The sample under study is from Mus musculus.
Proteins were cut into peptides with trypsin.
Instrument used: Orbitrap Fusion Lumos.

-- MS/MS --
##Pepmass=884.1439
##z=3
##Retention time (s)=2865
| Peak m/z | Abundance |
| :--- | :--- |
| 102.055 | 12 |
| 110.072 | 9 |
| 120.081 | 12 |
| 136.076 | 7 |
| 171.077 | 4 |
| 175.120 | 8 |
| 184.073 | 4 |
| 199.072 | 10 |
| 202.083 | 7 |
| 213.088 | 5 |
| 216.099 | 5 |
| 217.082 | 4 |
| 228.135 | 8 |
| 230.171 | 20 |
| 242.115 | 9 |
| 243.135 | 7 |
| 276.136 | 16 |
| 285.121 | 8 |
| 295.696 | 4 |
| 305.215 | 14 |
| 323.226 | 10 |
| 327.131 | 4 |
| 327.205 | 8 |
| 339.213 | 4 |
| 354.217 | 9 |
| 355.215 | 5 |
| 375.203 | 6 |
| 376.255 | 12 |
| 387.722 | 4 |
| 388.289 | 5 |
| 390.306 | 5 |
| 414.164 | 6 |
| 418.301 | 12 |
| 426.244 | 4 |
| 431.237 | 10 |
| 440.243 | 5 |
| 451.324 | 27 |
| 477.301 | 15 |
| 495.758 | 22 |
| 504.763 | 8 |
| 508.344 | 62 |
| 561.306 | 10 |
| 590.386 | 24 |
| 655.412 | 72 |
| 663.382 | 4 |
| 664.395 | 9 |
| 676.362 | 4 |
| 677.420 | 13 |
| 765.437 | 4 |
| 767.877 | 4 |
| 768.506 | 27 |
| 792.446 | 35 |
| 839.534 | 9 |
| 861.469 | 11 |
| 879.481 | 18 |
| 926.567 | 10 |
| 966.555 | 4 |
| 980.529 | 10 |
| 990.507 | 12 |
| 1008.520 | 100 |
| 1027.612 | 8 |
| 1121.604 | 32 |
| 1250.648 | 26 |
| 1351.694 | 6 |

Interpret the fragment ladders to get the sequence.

The uncharged mass of the precursor at m/z 884.1439 (3+) is 2649.410 Da.

y series from the C-terminal end, starting value H2O + H+ (19.018):
y1 451.324: +432.306 = K(+304.21)
y2 508.344: +57.020 = G
y3 655.412: +147.068 = F
y5 839.534: +184.122 = a gap consistent with A + L/I
y6 926.567: +87.033 = S
y7 1027.612: +101.045 = T
From the last y ion up to MH+: 1622.81 = a gap, left open

The b series is read from the N-terminus and starts from a proton (1.007):
b1 376.255: +375.248 = A with the terminal +304.21
b2 477.301: +101.046 = T
b3 590.386: +113.085 = L/I
b4 677.420: +87.034 = S
b5 792.446: +115.026 = D
b6 879.481: +87.035 = S
b7 1008.520: +129.039 = E
b8 1121.604: +113.084 = L/I
b9 1250.648: +129.044 = E
b10 1351.694: +101.046 = T

b 1351.694 plus y 1027.612 differs from the neutral mass plus two protons by 272.12 = a gap, left open

Partial sequence: [TMTpro]-ATLSDSELET<272.12>TS<184.122>FGK[TMTpro]. Any L could be I.

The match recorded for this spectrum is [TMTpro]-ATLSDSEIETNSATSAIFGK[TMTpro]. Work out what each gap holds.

272.12 = NSA (calculated 272.112)
184.122 = AI (calculated 184.121)
Its calculated mass is 2649.399 Da, and the precursor gives 2649.410.

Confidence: 0.99
What each peak is:
m/z 1008.52: b7
m/z 655.41: y3
m/z 508.34: y2
m/z 792.45: b5
m/z 1121.60: b8
m/z 451.32: y1
m/z 1250.65: b9
m/z 590.39: b3
m/z 879.48: b6
m/z 477.30: b2
m/z 305.22: whole tag
m/z 677.42: b4
m/z 376.26: b1
m/z 102.06: immonium E
m/z 990.51: b7-H2O
m/z 120.08: immonium F
m/z 861.47: b6-H2O
m/z 980.53: a7
m/z 926.57: y6
m/z 199.07: int SE-H2O
m/z 839.53: y5
m/z 1027.61: y7
m/z 243.14: int EI
m/z 202.08: int NS
m/z 1351.69: b10
m/z 216.10: int TN
m/z 217.08: int SE
m/z 184.07: int NS-H2O